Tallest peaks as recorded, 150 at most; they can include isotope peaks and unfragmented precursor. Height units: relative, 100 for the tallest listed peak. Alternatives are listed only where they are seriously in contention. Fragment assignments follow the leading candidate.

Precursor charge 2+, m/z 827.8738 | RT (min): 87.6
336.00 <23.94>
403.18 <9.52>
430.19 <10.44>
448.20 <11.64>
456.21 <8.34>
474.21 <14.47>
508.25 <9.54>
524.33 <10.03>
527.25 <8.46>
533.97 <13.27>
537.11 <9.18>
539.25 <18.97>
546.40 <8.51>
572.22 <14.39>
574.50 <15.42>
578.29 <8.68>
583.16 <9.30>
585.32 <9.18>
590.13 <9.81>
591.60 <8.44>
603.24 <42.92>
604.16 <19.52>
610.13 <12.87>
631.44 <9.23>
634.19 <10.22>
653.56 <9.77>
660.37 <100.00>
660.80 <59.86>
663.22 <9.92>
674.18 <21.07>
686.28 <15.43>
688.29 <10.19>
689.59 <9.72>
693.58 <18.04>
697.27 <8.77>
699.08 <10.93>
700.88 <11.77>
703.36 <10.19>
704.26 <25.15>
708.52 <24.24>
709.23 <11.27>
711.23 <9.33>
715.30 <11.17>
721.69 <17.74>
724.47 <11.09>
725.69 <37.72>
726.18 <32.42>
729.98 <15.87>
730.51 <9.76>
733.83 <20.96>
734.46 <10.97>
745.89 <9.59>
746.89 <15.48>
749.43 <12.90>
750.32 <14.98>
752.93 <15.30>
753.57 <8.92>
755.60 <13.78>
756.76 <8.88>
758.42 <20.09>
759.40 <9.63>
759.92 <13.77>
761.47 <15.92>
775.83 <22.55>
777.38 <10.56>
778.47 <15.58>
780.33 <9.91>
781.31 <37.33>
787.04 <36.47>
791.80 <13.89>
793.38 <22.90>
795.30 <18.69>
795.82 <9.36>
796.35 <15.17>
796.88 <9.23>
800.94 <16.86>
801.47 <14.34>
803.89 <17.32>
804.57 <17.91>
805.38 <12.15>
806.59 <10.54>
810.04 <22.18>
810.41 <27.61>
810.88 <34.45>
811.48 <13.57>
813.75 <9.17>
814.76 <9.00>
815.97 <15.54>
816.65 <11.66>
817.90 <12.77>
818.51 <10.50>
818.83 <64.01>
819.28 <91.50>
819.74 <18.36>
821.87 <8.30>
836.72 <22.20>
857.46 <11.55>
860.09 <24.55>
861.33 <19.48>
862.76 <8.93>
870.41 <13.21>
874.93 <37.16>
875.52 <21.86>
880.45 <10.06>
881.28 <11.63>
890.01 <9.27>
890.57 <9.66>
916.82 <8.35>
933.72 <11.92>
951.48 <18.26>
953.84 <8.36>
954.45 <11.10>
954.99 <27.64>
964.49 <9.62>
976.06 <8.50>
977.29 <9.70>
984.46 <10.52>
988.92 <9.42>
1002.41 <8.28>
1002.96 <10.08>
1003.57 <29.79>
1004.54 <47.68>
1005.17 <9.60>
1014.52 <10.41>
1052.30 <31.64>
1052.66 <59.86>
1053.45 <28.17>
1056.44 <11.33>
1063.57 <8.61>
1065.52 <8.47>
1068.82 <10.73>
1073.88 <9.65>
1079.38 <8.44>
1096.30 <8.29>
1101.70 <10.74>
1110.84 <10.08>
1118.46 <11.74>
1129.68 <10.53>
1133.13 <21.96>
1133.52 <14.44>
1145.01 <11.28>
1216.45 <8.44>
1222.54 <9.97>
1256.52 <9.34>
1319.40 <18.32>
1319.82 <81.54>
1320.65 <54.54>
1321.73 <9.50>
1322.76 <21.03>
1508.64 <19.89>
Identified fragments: 448.20 = y(4); 951.48 = y(8); 1052.66 = y(9); 1222.54 = y(11); 1319.82 = y(12); 660.37 = y(12)^2; 336.00 = b(3); 603.24 = b(6); 704.26 = b(7); 1079.38 = b(10); 1508.64 = b(14); 686.28 = b(7)-H2O; 818.83 = prec-H2O^2; 604.16 = b(6) M+1; 1320.65 = y(12) M+1
Assignment: GMM[Oxidation]PGITDM[Oxidation]LQDVSK
Estimated confidence: tentative, 55%
Runners-up: GM[Oxidation]MPGITDM[Oxidation]LQDVSK (tentative, 45%)
These differ only in where the modification sits.
From protein: ferredoxin--NADP(+) reductase (AB1Y20_018307, A0AB34JQG2); Position in protein: 322-336; Species: Prymnesium parvum; Observed mass: 1653.733 Da

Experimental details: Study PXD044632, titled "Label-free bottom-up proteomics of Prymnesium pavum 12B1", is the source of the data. Organism: Prymnesium parvum. Recorded for this sample: strain: 12B1; material: lyophilized cell pellet; extract: tryptic peptides (urea/SDS lysate). Enzyme used for proteolysis: trypsin. The instrument was Orbitrap Fusion, and the fragmentation method was CID. Expect fragment mass errors of up to 0.5 m/z.